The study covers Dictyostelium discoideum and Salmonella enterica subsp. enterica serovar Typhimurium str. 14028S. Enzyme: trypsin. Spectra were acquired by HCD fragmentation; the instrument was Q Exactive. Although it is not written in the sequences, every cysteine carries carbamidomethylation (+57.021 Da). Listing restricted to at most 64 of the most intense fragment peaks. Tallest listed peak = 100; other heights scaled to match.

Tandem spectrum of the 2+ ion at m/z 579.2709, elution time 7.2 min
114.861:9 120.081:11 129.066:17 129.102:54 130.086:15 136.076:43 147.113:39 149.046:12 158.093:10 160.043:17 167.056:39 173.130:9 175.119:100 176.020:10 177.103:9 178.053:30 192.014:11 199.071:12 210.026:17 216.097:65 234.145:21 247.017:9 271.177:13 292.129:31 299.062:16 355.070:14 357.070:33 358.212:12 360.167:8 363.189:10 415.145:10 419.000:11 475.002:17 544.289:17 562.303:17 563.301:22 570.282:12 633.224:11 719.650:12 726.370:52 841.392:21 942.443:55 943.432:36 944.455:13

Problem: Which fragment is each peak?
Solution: y1 at 147.113, y2 at 234.145, y3 at 363.189, y5 at 563.301, y6 at 726.370, y7 at 841.392, y8 at 942.443, b2 at 216.097, y1-H2O at 129.102, y1-NH3 at 130.086, b2-NH3 at 199.071, b4-NH3 at 415.145, Y immonium at 136.076

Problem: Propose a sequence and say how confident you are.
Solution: TNTDYSLESK (99%)

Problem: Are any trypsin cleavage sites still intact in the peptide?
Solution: Missed cleavages: none.

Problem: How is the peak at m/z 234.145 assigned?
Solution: m/z 234.145 is labelled y2, which refers to the last 2 residues (SK), charge 1+.

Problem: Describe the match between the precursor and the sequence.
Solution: A theoretical m/z of 579.2697 puts the error at +2.1 ppm.

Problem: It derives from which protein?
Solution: Uncharacterized protein (DDB_G0267496, Q55GV6, Dictyostelium discoideum), residues 624 to 633.